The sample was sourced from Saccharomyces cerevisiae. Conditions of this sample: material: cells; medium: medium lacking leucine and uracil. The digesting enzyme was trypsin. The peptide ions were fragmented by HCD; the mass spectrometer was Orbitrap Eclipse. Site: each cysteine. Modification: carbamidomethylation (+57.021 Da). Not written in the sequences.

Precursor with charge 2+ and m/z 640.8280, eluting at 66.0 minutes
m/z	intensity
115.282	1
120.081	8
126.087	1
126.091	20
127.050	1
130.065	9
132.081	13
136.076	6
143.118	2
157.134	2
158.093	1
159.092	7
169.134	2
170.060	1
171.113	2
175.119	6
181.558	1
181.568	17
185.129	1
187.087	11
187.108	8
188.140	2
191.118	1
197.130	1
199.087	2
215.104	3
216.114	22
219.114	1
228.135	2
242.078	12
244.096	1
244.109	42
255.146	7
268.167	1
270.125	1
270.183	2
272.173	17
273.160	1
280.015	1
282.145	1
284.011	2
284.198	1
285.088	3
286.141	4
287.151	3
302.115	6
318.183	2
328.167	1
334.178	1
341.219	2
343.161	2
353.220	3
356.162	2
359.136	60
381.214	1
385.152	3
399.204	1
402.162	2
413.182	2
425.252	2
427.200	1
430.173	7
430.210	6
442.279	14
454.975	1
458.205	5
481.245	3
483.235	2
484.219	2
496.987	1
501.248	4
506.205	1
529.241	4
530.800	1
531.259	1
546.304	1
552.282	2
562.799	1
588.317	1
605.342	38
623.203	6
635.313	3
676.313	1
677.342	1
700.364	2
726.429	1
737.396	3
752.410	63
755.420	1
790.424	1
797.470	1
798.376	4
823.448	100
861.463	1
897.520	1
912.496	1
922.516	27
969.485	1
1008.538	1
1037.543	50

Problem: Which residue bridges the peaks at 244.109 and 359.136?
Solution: The two peaks differ by 115.027; this matches aspartate (D), residue mass 115.027.

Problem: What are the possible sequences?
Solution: GWDVAFYK[+42.0106]PR
Confidence: 0.99

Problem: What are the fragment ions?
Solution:
120.081: immonium F
126.091: immonium K(ac)-17
136.076: immonium Y
143.118: immonium K(ac)
158.093: y1-17
159.092: immonium W
171.113: int. VA
175.119: y1
187.108: int. DV-28
191.118: int. AF-28
215.104: int. DV
216.114: a2
219.114: int. AF
244.109: b2
255.146: y2-17
268.167: int. K[+42.0106]P
272.173: y2
286.141: int. DVA
302.115: int. WD
318.183: int. VAF
334.178: int. YK[+42.0106]
359.136: b3
425.252: y3-17
430.210: a4
442.279: y3
458.205: b4
481.245: int. FYK[+42.0106]
501.248: a5
529.241: b5
552.282: int. AFYK[+42.0106]
588.317: y4-17
605.342: y4
676.313: b6
752.410: y5
823.448: y6
922.516: y7
1037.543: y8

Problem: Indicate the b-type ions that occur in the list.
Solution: b2, b3, b4, b5 and b6.

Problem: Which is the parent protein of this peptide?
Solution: Vacuolar membrane protease (PFF1, P38244), residues 287 to 296.